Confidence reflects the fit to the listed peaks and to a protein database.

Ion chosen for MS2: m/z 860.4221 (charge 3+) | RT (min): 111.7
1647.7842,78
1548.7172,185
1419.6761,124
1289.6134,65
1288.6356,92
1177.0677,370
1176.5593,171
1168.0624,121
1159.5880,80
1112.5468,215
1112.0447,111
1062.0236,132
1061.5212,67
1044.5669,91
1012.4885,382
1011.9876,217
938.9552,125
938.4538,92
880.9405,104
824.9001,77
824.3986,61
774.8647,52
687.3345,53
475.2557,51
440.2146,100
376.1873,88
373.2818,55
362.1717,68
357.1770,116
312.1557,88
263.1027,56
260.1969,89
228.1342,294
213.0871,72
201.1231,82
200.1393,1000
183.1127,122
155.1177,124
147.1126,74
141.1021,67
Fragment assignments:
* 147.1126 = y1 +K
* 260.1969 = y2 +L
* 373.2818 = y3 +L
* 1044.5669 = y8
* 1159.5880 = y9 +D
* 1288.6356 = y10 +E
* 1419.6761 = y11 +M
* 1548.7172 = y12 +E
* 774.8647 = y12(2+)
* 1647.7842 = y13 +V
* 824.3986 = y13(2+)
* 880.9405 = y14(2+) +L
* 938.4538 = y15(2+) +D
* 1011.9876 = y16(2+) +F
* 1061.5212 = y17(2+) +V
* 1112.0447 = y18(2+) +T
* 1176.5593 = y19(2+) +E
* 228.1342 = b2 +NI
* 357.1770 = b3 +E
* 1168.0624 = y19-NH3(2+)
* 440.2146 = b4-H2O
* 687.3345 = b6-NH3
* 200.1393 = a2
* 183.1127 = int TV-H2O
* 201.1231 = int TV
* 263.1027 = int FD
* 362.1717 = int VFD
* 376.1873 = int FDL
* 475.2557 = int VFDL
* 824.9001 = y13(2+)+i
* 938.9552 = y15(2+)+i
* 1012.4885 = y16(2+)+i
* 1062.0236 = y17(2+)+i
* 1112.5468 = y18(2+)+i
* 1177.0677 = y19(2+)+i
Likeliest peptide: NIETVFDLVEMEDEERQELLK
Confidence: very strong
Formula: C111H179N27O41S | Monoisotopic mass: 2578.2472 Da | Explained intensity: 93% | Cleavages seen: 15 of 20 | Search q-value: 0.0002 | Measured neutral mass: 2578.244 Da

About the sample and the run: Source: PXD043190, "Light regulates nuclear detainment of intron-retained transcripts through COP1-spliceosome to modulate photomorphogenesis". Sample source (organism): Arabidopsis thaliana. Conditions of this sample: genotype: DCS3 overexpression (HA tag); treatment: immunoprecipitation bait DCS3 (HA tag). Proteins were subjected to digestion with trypsin. Instrument = Orbitrap Fusion; fragmentation = HCD.